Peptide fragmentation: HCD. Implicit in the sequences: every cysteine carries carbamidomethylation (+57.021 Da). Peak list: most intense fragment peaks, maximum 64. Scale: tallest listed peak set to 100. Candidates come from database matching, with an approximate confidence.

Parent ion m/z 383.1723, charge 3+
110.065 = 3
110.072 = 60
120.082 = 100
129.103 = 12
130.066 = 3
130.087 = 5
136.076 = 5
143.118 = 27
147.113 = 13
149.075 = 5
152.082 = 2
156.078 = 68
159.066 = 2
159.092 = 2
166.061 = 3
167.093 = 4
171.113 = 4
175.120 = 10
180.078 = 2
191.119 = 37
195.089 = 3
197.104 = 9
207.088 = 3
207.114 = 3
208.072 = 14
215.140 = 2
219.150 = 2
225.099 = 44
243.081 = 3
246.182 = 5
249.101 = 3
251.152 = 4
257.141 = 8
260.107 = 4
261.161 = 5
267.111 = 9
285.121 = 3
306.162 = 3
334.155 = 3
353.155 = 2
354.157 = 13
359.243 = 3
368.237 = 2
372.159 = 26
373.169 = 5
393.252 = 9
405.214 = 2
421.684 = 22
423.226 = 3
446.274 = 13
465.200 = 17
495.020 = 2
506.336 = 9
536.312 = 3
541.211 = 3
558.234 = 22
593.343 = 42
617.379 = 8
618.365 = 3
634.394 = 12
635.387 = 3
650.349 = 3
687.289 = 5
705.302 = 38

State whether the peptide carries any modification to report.
No modification to report.

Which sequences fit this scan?
AFSHFWSEH
ID confidence: 99%
Close rivals: nothing close

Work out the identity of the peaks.
156.078 y1 | 285.121 y2 | 558.234 y4 | 705.302 y5 | 353.155 y5 2+ | 421.684 y6 2+ | 465.200 y7 2+ | 267.111 y2-H2O | 687.289 y5-H2O | 191.119 a2 | 197.104 SH-CO internal | 207.088 SH-H2O internal | 225.099 SH internal | 306.162 FW-CO internal | 334.155 FW internal | 110.072 immonium H | 120.082 immonium F | 159.092 immonium W

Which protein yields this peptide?
Probable guanine nucleotide exchange factor MCF2L2 (MCF2L2, Q86YR7), residues 304 to 312.

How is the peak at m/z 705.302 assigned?
The peak at m/z 705.302 is the ion y5, which here means the last 5 residues (FWSEH), charge 1+.

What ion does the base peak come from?
m/z 120.082 = immonium F; the immonium ion of phenylalanine.